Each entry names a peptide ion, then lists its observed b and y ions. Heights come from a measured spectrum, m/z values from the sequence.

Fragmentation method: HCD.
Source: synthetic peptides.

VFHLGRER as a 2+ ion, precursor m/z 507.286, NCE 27
#1 (175.119,613) [y1]
#2 (247.144,56) [b2]
#3 (259.146,81) [y4 2+]
#4 (384.217,1000) [y6 2+]
#5 (457.751,276) [y7 2+]
#6 (497.287,131) [b4]
#7 (517.284,185) [y4]
#8 (630.368,173) [y5]
#9 (710.410,58) [b6]
#10 (767.427,129) [y6]
#11 (839.452,500) [b7]

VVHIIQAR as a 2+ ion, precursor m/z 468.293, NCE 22
#1 (175.119,10) [y1]
#2 (199.144,39) [b2]
#3 (246.156,11) [y2]
#4 (336.203,172) [b3]
#5 (369.224,1000) [y6 2+]
#6 (374.215,38) [y3]
#7 (418.759,99) [y7 2+]
#8 (449.287,63) [b4]
#9 (487.299,165) [y4]
#10 (562.371,15) [b5]
#11 (600.383,197) [y5]
#12 (690.430,6) [b6]
#13 (737.442,140) [y6]
#14 (761.467,4) [b7]
#15 (836.510,3) [y7]

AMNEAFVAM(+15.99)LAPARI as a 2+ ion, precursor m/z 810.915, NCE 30
#1 (203.085,93) [b2]
#2 (288.203,33) [y2]
#3 (317.128,125) [b3]
#4 (446.170,115) [b4]
#5 (456.293,1000) [y4]
#6 (517.208,137) [b5]
#7 (527.330,378) [y5]
#8 (640.414,169) [y6]
#9 (664.276,86) [b6]
#10 (763.344,56) [b7]
#11 (787.449,211) [y7]
#12 (858.487,561) [y8]
#13 (957.555,392) [y9]
#14 (1104.623,388) [y10]
#15 (1175.661,216) [y11]
#16 (1304.703,42) [y12]

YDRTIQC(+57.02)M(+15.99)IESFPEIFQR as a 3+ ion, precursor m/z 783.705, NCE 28
#1 (175.119,57) [y1]
#2 (279.098,21) [b2]
#3 (303.178,27) [y2]
#4 (395.216,284) [y6 2+]
#5 (435.199,27) [b3]
#6 (450.246,100) [y3]
#7 (468.751,54) [y7 2+]
#8 (469.213,58) [b7 2+]
#9 (542.731,219) [b8 2+]
#10 (563.330,105) [y4]
#11 (599.273,72) [b9 2+]
#12 (649.330,102) [b5]
#13 (663.794,27) [b10 2+]
#14 (692.373,50) [y5]
#15 (707.310,44) [b11 2+]
#16 (777.389,176) [b6]
#17 (789.425,1000) [y6]
#18 (936.494,172) [y7]
#19 (937.420,98) [b7]
#20 (1023.526,397) [y8]
#21 (1084.455,178) [b8]
#22 (1152.568,274) [y9]
#23 (1197.539,47) [b9]
#24 (1265.652,81) [y10]
#25 (1326.582,37) [b10]
#26 (1413.614,53) [b11]
#27 (1560.682,63) [b12]

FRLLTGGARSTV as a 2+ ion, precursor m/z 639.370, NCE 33
#1 (118.086,80) [y1]
#2 (219.134,274) [y2]
#3 (304.177,681) [b2]
#4 (306.166,63) [y3]
#5 (408.740,25) [b8 2+]
#6 (417.261,116) [b3]
#7 (462.267,56) [y4]
#8 (486.791,1000) [b9 2+]
#9 (533.304,46) [y5]
#10 (565.836,176) [y11 2+]
#11 (580.830,379) [b11 2+]
#12 (647.347,624) [y7]
#13 (688.414,75) [b6]
#14 (745.436,132) [b7]
#15 (748.395,889) [y8]
#16 (816.473,206) [b8]
#17 (861.479,525) [y9]
#18 (974.563,931) [y10]

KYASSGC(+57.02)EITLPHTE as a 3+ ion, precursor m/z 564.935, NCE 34
#1 (148.060,342) [y1]
#2 (242.114,9) [y4 2+]
#3 (249.108,37) [y2]
#4 (292.166,28) [b2]
#5 (297.648,12) [b6 2+]
#6 (298.656,18) [y5 2+]
#7 (363.203,65) [b3]
#8 (377.663,12) [b7 2+]
#9 (386.167,200) [y3]
#10 (405.721,9) [y7 2+]
#11 (442.184,29) [b8 2+]
#12 (450.235,47) [b4]
#13 (483.220,1000) [y4]
#14 (537.267,55) [b5]
#15 (549.250,42) [b10 2+]
#16 (594.288,145) [b6]
#17 (596.304,117) [y5]
#18 (697.352,290) [y6]
#19 (754.319,146) [b7]
#20 (773.372,8) [b14 2+]
#21 (810.436,78) [y7]
#22 (883.361,318) [b8]
#23 (939.478,19) [y8]
#24 (996.445,29) [b9]
#25 (1097.493,13) [b10]

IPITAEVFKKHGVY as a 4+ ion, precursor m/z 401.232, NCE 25
#1 (182.081,106) [y1]
#2 (211.144,116) [b2]
#3 (324.228,28) [b3]
#4 (326.524,39) [y8 3+]
#5 (366.214,16) [y6 2+]
#6 (393.217,15) [y10 3+]
#7 (425.276,73) [b4]
#8 (439.748,219) [y7 2+]
#9 (464.594,32) [y12 3+]
#10 (475.230,29) [y4]
#11 (489.282,308) [y8 2+]
#12 (496.313,61) [b5]
#13 (496.945,1000) [y13 3+]
#14 (553.803,172) [y9 2+]
#15 (589.322,90) [y10 2+]
#16 (603.325,37) [y5]
#17 (625.356,37) [b6]
#18 (639.846,337) [y11 2+]
#19 (696.388,93) [y12 2+]
#20 (731.420,27) [y6]
#21 (878.488,16) [y7]

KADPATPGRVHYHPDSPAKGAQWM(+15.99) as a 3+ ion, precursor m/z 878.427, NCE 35
#1 (166.053,404) [y1]
#2 (200.139,168) [b2]
#3 (315.166,1000) [b3]
#4 (352.133,471) [y2]
#5 (412.219,21) [b4]
#6 (480.191,35) [y3]
#7 (483.256,63) [b5]
#8 (565.807,43) [b11 2+]
#9 (584.304,148) [b6]
#10 (602.277,44) [y11 2+]
#11 (647.339,70) [b12 2+]
#12 (670.806,33) [y12 2+]
#13 (715.868,394) [b13 2+]
#14 (736.345,93) [y6]
#15 (764.394,48) [b14 2+]
#16 (807.382,23) [y7]
#17 (821.908,137) [b15 2+]
#18 (865.424,46) [b16 2+]
#19 (904.435,111) [y8]
#20 (949.469,90) [b18 2+]
#21 (991.467,116) [y9]
#22 (1013.516,59) [b19 2+]
#23 (1025.489,55) [y18 2+]
#24 (1077.546,87) [b21 2+]
#25 (1130.607,55) [b11]
#26 (1141.575,64) [b22 2+]
#27 (1160.058,131) [y21 2+]
#28 (1203.546,148) [y11]
#29 (1293.670,62) [b12]
#30 (1430.729,32) [b13]

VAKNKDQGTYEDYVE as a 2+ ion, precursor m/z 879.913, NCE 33
#1 (148.060,239) [y1]
#2 (171.113,193) [b2]
#3 (247.129,366) [y2]
#4 (299.208,52) [b3]
#5 (410.192,47) [y3]
#6 (413.251,160) [b4]
#7 (471.754,41) [b9 2+]
#8 (541.346,79) [b5]
#9 (553.285,56) [b10 2+]
#10 (617.807,139) [b11 2+]
#11 (656.373,149) [b6]
#12 (675.320,1000) [b12 2+]
#13 (756.852,250) [b13 2+]
#14 (784.431,138) [b7]
#15 (806.386,71) [b14 2+]
#16 (830.378,24) [y14 2+]
#17 (841.453,40) [b8]
#18 (942.500,135) [b9]
#19 (1105.564,102) [b10]
#20 (1234.606,86) [b11]
#21 (1349.633,240) [b12]
#22 (1460.618,38) [y12]
#23 (1512.697,104) [b13]

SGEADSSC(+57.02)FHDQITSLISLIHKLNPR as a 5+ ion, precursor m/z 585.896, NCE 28
#1 (145.061,161) [b2]
#2 (272.172,33) [y2]
#3 (274.103,248) [b3]
#4 (314.200,39) [y5 2+]
#5 (345.140,99) [b4]
#6 (359.889,59) [y9 3+]
#7 (382.730,140) [y6 2+]
#8 (386.215,41) [y3]
#9 (397.584,99) [y10 3+]
#10 (435.278,50) [y11 3+]
#11 (439.272,109) [y7 2+]
#12 (460.167,76) [b5]
#13 (464.289,54) [y12 3+]
#14 (495.814,142) [y8 2+]
#15 (497.972,75) [y13 3+]
#16 (499.299,77) [y4]
#17 (539.330,1000) [y9 2+]
#18 (547.199,28) [b6]
#19 (595.872,833) [y10 2+]
#20 (627.394,87) [y5]
#21 (652.414,274) [y11 2+]
#22 (661.241,333) [b12 2+]
#23 (662.381,32) [y17 3+]
#24 (695.930,801) [y12 2+]
#25 (711.404,64) [y18 3+]
#26 (717.783,117) [b13 2+]
#27 (746.454,395) [y13 2+]
#28 (764.453,130) [y6]
#29 (764.748,65) [y19 3+]
#30 (768.307,37) [b14 2+]
#31 (802.996,34) [y14 2+]
#32 (811.823,38) [b15 2+]
#33 (822.769,192) [y21 3+]
#34 (861.111,78) [y22 3+]
#35 (877.537,38) [y7]
#36 (884.790,29) [y23 3+]
#37 (1077.653,22) [y9]
#38 (1321.475,19) [b12]

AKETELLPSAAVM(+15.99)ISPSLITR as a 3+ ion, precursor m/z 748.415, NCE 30
#1 (175.119,94) [y1]
#2 (200.139,53) [b2]
#3 (276.167,75) [y2]
#4 (329.182,46) [b3]
#5 (343.713,140) [y6 2+]
#6 (387.229,36) [y7 2+]
#7 (389.251,57) [y3]
#8 (485.266,35) [b9 2+]
#9 (517.289,85) [y9 2+]
#10 (520.785,59) [b10 2+]
#11 (556.303,158) [b11 2+]
#12 (559.272,54) [b5]
#13 (566.823,19) [y10 2+]
#14 (589.367,76) [y5]
#15 (605.838,51) [b12 2+]
#16 (672.356,115) [b6]
#17 (679.355,87) [b13 2+]
#18 (686.420,865) [y6]
#19 (729.903,156) [y14 2+]
#20 (773.452,1000) [y7]
#21 (779.413,35) [b15 2+]
#22 (785.440,400) [b7]
#23 (786.445,199) [y15 2+]
#24 (886.536,661) [y8]
#25 (1033.571,358) [y9]
#26 (1040.562,109) [b10]
#27 (1111.599,305) [b11]
#28 (1132.639,71) [y10]
#29 (1210.668,85) [b12]
#30 (1357.703,38) [b13]

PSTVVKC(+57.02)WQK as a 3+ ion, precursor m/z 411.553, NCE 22
#1 (147.113,82) [y1]
#2 (185.092,90) [b2]
#3 (275.171,10) [y2]
#4 (286.140,31) [b3]
#5 (306.689,4) [b6 2+]
#6 (311.144,56) [y4 2+]
#7 (375.192,55) [y5 2+]
#8 (385.208,150) [b4]
#9 (386.705,39) [b7 2+]
#10 (424.726,69) [y6 2+]
#11 (461.251,52) [y3]
#12 (474.260,74) [y7 2+]
#13 (479.744,18) [b8 2+]
#14 (484.277,84) [b5]
#15 (524.784,370) [y8 2+]
#16 (543.774,21) [b9 2+]
#17 (568.300,1000) [y9 2+]
#18 (612.372,12) [b6]
#19 (621.281,199) [y4]
#20 (749.376,83) [y5]
#21 (772.402,8) [b7]
#22 (848.445,52) [y6]
#23 (947.513,13) [y7]
#24 (958.482,7) [b8]